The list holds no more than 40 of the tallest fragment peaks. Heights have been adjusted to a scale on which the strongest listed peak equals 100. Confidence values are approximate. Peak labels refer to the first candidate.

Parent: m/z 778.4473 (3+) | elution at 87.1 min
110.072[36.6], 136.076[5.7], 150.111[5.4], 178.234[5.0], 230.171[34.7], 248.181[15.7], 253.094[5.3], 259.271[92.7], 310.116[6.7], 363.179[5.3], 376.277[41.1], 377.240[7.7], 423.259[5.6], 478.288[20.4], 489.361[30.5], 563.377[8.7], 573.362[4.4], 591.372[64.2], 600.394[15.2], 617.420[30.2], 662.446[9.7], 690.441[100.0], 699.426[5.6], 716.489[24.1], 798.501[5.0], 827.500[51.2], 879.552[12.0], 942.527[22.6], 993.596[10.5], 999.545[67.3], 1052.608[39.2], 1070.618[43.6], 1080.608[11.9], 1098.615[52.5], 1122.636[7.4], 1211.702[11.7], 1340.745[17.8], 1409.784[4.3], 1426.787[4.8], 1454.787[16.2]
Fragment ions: 110.072 H immonium, 136.076 Y immonium, 230.171 cleaved tag, 253.094 internal HN(+0.98), 310.116 internal HN(+0.98)G, 376.277 y1, 377.240 b1, 478.288 b2, 489.361 y2, 563.377 a3, 573.362 b3-H2O, 591.372 b3, 600.394 y3-NH3, 617.420 y3, 662.446 a4, 690.441 b4, 716.489 y4, 827.500 b5, 879.552 y5, 942.527 b6, 993.596 y6, 999.545 b7, 1070.618 a8, 1080.608 b8-H2O, 1098.615 b8, 1122.636 y7, 1211.702 b9, 1340.745 b10, 1426.787 a11, 1454.787 b11
Top hit: (+229.16)-FTLVHN(+0.98)GVIENYVQLK(+229.16)
Confidence in the match: very strong
Mods: a TMT 6/10/11-plex tag on the N-terminus, deamidation on N6 and a TMT 6/10/11-plex tag on K16
Intensity explained: 81%
Bonds covered: 15 of 15
From protein: Glutamine--fructose-6-phosphate aminotransferase [isomerizing] (glmS, P0CI73)
Taxon: Bacillus subtilis
Residues whose order the peaks leave open: none

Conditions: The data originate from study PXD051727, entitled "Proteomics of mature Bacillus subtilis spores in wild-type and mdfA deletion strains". Taxonomy: Bacillus subtilis PY79. Sample conditions: strain: PY79; material: mature spores; extract: high pH reversed-phase peptide fraction; fraction: 6. Proteins were proteolysed with trypsin. Spectrometer: Orbitrap Fusion.